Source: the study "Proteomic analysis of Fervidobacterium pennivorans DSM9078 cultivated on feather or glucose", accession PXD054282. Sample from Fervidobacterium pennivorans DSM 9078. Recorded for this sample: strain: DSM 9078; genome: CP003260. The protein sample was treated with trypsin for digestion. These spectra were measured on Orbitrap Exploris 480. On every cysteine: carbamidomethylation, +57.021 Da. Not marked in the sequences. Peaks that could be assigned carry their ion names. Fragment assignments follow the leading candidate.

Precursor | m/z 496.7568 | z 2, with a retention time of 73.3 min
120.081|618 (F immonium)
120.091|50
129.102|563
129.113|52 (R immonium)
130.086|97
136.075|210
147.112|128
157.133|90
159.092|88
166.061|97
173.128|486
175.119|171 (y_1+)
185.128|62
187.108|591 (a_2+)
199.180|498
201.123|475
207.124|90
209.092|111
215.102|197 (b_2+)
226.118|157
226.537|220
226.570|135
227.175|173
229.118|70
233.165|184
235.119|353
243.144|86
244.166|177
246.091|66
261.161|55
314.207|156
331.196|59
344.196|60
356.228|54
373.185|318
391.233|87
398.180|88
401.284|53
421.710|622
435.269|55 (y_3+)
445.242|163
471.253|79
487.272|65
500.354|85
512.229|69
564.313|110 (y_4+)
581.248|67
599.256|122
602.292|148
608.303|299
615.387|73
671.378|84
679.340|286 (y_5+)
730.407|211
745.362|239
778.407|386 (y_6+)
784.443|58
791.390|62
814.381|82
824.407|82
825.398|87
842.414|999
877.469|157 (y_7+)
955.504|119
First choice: DVVDEFIR, strong
Calculated monoisotopic mass: 991.4975 Da
Share of listed intensity explained: 22%
Bond coverage: 6 of 7
Source protein: WxcM-like protein,NAD dependent epimerase/dehydratase family protein (Ferpe_0105, H9U9S4)
Position in protein: 175-182
Taxon: Fervidobacterium pennivorans
Neutral mass: 991.499 Da
Peptide ends: one end was not made by the enzyme
Residues the ladder does not order: F6-I7